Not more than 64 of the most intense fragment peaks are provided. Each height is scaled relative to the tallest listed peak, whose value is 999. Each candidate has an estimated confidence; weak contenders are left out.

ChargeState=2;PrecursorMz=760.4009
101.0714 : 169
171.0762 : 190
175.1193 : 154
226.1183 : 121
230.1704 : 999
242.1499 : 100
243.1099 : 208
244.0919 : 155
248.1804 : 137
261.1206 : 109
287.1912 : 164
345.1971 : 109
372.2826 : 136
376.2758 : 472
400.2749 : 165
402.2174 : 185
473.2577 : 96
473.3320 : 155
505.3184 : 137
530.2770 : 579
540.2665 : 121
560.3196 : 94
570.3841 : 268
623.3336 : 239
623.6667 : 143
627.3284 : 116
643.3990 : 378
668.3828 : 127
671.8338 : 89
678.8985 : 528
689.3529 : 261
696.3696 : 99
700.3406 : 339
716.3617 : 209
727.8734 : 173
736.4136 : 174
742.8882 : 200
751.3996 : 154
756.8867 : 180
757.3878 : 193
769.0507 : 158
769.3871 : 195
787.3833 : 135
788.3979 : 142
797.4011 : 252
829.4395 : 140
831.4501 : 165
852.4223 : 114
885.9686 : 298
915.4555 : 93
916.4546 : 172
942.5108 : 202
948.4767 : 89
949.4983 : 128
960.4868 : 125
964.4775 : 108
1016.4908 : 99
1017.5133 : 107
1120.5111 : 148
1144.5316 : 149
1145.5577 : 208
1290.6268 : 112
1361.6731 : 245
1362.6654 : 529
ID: [TMT6plex]-GIC[Carbamidomethyl]EYYEK[TMT6plex] [confident]
Modified residues: a TMT 6/10/11-plex tag on the N-terminus, carbamidomethylation on C3 and a TMT 6/10/11-plex tag on K8 | Theoretical neutral mass: 1518.7794 Da | Cleavages seen: 7 of 7 | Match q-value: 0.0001 | From protein: Protein SGT1 homolog (Sugt1, B0BN85) | Residues: 86-93
Assigned peaks: 230.1704 -> whole tag | 287.1912 -> b1+ | 372.2826 -> a2+ | 376.2758 -> y1+ | 400.2749 -> b2+ | 505.3184 -> y2+ | 668.3828 -> y3+ | 689.3529 -> b4+ | 751.3996 -> precursor-H2O++ | 831.4501 -> y4+ | 852.4223 -> b5+ | 960.4868 -> y5+ | 1120.5111 -> y6+ | 1144.5316 -> b7+

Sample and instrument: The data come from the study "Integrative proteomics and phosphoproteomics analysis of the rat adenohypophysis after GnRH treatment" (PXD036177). The biological material was derived from Rattus norvegicus. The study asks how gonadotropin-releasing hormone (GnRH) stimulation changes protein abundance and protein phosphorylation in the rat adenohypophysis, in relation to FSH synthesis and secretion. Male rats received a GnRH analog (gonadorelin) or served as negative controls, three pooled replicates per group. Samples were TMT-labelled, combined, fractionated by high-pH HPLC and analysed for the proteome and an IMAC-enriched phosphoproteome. Recorded for this sample: material: adenohypophysis; multiplexed conditions: negative control and GnRH (gonadorelin) treated. The digest was prepared with trypsin. Setup: Q Exactive HF, HCD.